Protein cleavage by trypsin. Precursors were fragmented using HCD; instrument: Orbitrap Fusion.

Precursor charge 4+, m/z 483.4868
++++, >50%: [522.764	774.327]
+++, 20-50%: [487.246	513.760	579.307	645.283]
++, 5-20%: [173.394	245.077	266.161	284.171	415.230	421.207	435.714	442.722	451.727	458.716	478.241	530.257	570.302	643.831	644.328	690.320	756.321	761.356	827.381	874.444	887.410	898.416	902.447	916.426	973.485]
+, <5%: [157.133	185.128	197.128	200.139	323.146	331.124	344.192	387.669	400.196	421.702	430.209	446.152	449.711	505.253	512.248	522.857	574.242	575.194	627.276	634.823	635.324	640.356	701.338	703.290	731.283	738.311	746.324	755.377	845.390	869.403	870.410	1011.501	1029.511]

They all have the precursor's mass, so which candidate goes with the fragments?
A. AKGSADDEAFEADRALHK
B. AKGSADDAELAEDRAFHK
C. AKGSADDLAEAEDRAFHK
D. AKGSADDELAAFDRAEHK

Option D: AKGSADDELAAFDRAEHK.

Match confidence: 0.99
Fragment ions:
m/z 157.133: internal-LA-CO
m/z 185.128: internal-LA
m/z 200.139: b2
m/z 245.077: internal-DE
m/z 266.161: y2-H2O
m/z 284.171: y2
m/z 323.146: b7++
m/z 331.124: internal-GSAD
m/z 344.192: b4
m/z 387.669: b8++
m/z 415.230: b5
m/z 442.722: y7-H2O++
m/z 451.727: y7++
m/z 478.241: y8-H2O++
m/z 487.246: y8++
m/z 512.248: b6-H2O
m/z 513.760: y9-H2O++
m/z 522.764: y9++
m/z 530.257: b6
m/z 570.302: y10-H2O++
m/z 579.307: y10++
m/z 627.276: b7-H2O
m/z 634.823: y11-H2O++
m/z 635.324: y11-H2O++ M+1
m/z 640.356: y5
m/z 643.831: y11++
m/z 644.328: y11++ M+1
m/z 645.283: b7
m/z 701.338: y12++
m/z 755.377: y6
m/z 756.321: b8-H2O
m/z 774.327: b8
m/z 869.403: b9-H2O
m/z 870.410: b9-H2O M+1
m/z 887.410: b9
m/z 902.447: y7
m/z 973.485: y8